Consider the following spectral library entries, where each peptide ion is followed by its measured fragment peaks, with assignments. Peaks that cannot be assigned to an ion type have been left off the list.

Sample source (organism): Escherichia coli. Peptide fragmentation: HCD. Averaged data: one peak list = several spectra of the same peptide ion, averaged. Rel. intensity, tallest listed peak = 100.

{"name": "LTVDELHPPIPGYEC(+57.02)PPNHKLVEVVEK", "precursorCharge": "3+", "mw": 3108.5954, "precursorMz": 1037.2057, "m_z": [102.055, 110.071, 129.102, 130.086, 136.076, 147.113, 155.082, 185.166, 187.144, 195.113, 197.129, 201.124, 213.159, 215.139, 235.119, 245.077, 258.145, 276.156, 358.162, 375.223, 429.233, 445.192, 447.188, 474.293, 540.264, 558.277, 625.342, 643.365, 671.362, 694.883, 702.399, 780.427, 808.423, 1115.607, 1291.715], "int": [18, 100, 68, 39, 53, 65, 23, 41, 35, 17, 32, 26, 18, 39, 21, 19, 70, 42, 21, 29, 16, 23, 22, 18, 30, 29, 19, 17, 18, 28, 18, 43, 55, 39, 16], "label": ["immonium E", "immonium H", "y1-H2O", "y1-NH3", "immonium Y", "y1", "PG internal", "LV-CO internal", "a2", "PP internal", "b2-H2O", "TV internal", "LV internal", "b2", "HP internal", "DE internal", "y2-H2O", "y2", "DEL internal", "y3", "b4", "TVDE internal", "PGYE internal", "y4", "b5-H2O", "b5", "PPIPGY internal", "a6", "b6", "y12^2", "y6", "a7", "b7", "b10", "y11"]}
Posterior probability: 99%

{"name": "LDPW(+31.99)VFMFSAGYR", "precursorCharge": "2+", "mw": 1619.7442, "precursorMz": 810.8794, "m_z": [120.081, 136.076, 159.092, 175.119, 193.097, 201.123, 221.092, 229.118, 288.134, 290.150, 316.129, 318.143, 395.204, 415.197, 431.156, 466.240, 530.224, 544.239, 553.273, 562.266, 643.308, 693.305, 696.823, 700.340, 790.376, 831.380, 978.450, 1077.517, 1278.565, 1295.588, 1392.639], "int": [13, 18, 3, 13, 13, 15, 8, 10, 17, 3, 81, 2, 7, 45, 6, 8, 4, 3, 24, 15, 5, 4, 46, 43, 2, 49, 100, 49, 6, 17, 21], "label": ["immonium F", "immonium Y", "immonium W", "y1", "GY-CO internal", "a2", "GY internal", "b2", "PW(+31.99)-CO internal", "W(+31.99)V-CO internal", "PW(+31.99) internal", "W(+31.99)V internal", "y3", "PW(+31.99)V internal", "DPW(+31.99) internal", "y4", "DPW(+31.99)V internal", "b4", "y5", "PW(+31.99)VF internal", "b5", "PW(+31.99)VFM internal", "y11^2", "y6", "b6", "y7", "y8", "y9", "y10-NH3", "y10", "y11"]}
Posterior probability: 99%

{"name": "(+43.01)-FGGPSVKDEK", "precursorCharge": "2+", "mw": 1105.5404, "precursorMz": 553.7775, "m_z": [102.055, 120.081, 129.102, 130.086, 147.113, 163.086, 191.081, 248.103, 258.145, 276.155, 305.124, 401.717, 430.229, 458.738, 519.279, 545.266, 705.374, 802.433, 831.400, 859.448, 916.474, 917.465], "int": [13, 100, 70, 27, 53, 64, 28, 26, 50, 54, 12, 22, 34, 28, 18, 16, 15, 35, 11, 14, 55, 22], "label": ["immonium E", "immonium F", "y1-H2O", "y1-NH3", "y1", "a1", "b1", "b2", "y2-H2O", "y2", "b3", "y7^2", "y8^2", "y9^2", "y4", "prec-NH3^2", "y6", "y7", "b8", "y8", "y9", "y9 M+1"]}
Posterior probability: 99%